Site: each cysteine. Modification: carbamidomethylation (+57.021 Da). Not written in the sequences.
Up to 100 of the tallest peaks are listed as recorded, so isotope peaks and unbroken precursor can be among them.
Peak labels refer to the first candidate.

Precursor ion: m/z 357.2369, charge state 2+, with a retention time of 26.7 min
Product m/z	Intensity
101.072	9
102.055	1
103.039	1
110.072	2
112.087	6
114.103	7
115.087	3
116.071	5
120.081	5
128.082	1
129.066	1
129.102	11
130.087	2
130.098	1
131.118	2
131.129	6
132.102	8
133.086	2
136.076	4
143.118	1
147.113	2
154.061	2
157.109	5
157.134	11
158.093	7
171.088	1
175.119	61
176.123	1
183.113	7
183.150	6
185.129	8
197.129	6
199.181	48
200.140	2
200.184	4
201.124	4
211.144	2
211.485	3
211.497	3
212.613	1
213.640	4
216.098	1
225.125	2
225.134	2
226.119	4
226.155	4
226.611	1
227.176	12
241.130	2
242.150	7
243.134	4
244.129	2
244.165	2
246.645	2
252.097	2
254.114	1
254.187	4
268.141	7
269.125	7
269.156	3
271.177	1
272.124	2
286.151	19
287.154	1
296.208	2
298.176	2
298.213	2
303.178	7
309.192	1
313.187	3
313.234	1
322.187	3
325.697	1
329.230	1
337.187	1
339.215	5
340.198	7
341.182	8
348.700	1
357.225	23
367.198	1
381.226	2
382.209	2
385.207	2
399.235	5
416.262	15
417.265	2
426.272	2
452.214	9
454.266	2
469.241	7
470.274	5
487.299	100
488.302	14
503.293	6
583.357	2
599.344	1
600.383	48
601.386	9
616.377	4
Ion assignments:
- 175.119: y1 +R
- 303.178: y3 +AG
- 416.262: y4 +L
- 487.299: y5 +A
- 600.383: y6 +L
- 227.176: b2 +LL
- 298.213: b3 +A
- 157.109: y1-H2O
- 158.093: y1-NH3
- 286.151: y3-NH3
- 399.235: y4-NH3
- 470.274: y5-NH3
- 583.357: y6-NH3
- 199.181: a2
- 101.072: internal AG-CO
- 129.066: internal AG
- 157.134: internal LA-CO
- 185.129: internal LA
- 242.150: internal LAG
- 313.187: internal ALAG
- 112.087: imm(R-NH3)
- 176.123: y1 13C
- 200.184: a2 13C
- 287.154: y3-NH3 13C
- 417.265: y4 13C
- 488.302: y5 13C
- 601.386: y6 13C
Shortlist:
1) LLALAGR	0.85
Mods: none | Molecular formula: C32H60N10O8 | Monoisotopic mass: 712.4596 Da | Precursor mass error: -0.4 ppm | Explained intensity: 62% | Cleavages seen: 5 of 6

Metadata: The material is from Macrostomum lignano. The sample: strain: DV1. Enzyme: trypsin. Note that the data were acquired on Q Exactive with HCD fragmentation.